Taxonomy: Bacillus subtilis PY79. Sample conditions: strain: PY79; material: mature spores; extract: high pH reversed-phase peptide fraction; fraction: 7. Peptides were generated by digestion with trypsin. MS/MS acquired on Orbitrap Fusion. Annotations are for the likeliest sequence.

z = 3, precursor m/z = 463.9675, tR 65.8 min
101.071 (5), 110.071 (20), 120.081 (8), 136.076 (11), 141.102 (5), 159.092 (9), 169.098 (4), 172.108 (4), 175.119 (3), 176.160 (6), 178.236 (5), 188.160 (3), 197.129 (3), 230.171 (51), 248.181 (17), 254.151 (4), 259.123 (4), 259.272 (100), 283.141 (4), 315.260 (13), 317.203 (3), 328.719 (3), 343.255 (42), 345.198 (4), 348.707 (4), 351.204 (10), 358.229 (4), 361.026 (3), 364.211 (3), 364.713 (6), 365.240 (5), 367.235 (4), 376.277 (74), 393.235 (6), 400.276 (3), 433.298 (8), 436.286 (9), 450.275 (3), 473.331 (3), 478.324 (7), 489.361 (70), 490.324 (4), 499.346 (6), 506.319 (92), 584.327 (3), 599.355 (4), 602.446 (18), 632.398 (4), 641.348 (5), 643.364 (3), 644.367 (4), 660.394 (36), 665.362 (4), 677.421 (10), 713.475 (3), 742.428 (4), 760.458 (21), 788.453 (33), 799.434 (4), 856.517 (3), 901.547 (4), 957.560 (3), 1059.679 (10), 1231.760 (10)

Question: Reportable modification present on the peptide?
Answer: Yes, it carries a TMT 6/10/11-plex tag on the N-terminus and a TMT 6/10/11-plex tag on K8.

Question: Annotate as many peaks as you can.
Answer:
101.071,Imm-Q
136.076,Imm-Y
230.171,tag ion
283.141,int(PGQ)
315.260,a1
343.255,b1
376.277,y1
478.324,a2
489.361,y2
506.319,b2
602.446,y3
632.398,a4
660.394,b4
713.475,y4-NH3
760.458,a5
788.453,b5

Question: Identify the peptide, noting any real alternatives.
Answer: (+229.16)-IYPGQIIK(+229.16) (prob. 99%)